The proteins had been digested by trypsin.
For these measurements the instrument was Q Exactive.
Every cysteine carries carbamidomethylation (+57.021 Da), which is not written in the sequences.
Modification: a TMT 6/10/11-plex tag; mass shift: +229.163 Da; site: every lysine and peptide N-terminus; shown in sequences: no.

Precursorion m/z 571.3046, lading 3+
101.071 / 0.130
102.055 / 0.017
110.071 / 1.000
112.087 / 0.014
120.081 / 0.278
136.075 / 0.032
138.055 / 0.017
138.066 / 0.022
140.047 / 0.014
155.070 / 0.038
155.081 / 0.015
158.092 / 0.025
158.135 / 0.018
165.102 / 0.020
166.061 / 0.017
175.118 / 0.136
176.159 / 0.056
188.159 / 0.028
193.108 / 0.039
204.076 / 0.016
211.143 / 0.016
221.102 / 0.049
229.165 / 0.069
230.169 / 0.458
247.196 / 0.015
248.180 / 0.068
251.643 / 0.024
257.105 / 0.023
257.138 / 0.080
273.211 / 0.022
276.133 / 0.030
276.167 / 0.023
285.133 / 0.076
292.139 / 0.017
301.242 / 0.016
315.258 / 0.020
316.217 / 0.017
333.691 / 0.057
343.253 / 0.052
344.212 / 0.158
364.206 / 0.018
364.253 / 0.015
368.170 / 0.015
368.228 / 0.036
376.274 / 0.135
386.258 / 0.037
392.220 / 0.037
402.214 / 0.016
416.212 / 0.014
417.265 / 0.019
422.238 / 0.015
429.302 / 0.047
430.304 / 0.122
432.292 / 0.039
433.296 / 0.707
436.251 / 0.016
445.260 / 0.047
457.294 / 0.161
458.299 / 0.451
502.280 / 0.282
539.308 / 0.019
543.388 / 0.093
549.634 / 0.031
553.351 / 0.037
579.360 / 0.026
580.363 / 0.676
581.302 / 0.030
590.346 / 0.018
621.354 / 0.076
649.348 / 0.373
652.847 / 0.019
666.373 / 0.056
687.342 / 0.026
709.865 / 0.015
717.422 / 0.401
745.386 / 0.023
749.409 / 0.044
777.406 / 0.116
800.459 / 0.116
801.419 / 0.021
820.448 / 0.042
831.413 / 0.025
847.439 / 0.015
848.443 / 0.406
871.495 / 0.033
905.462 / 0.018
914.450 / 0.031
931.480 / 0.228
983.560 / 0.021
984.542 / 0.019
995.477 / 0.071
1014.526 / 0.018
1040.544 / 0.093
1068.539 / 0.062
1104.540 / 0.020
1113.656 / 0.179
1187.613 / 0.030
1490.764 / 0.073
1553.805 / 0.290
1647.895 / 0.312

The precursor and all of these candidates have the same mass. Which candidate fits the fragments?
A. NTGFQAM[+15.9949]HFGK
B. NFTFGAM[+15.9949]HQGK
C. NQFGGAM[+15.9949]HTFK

The answer is A.

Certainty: very strong
Fragment annotation: y(1) at 376.274; y(2) at 433.296; y(3) at 580.363; y(4) at 717.422; b(1) at 344.212; b(2) at 445.260; b(3) at 502.280; b(4) at 649.348; b(5) at 777.406; b(6) at 848.443; b(7) at 995.477; y(5)-CH4SO at 800.459; y(6)-CH4SO at 871.495; b(6)-NH3 at 831.413; b(7)-CH4SO at 931.480; b(8)-CH4SO at 1068.539; a(1) at 316.217; a(2) at 417.265; a(4) at 621.354; a(5) at 749.409; a(6) at 820.448; internal HF-CO at 257.138; internal FQ at 276.133; internal HF at 285.133; immonium Q at 101.071; immonium H at 110.071; immonium F at 120.081; tag ion at 230.169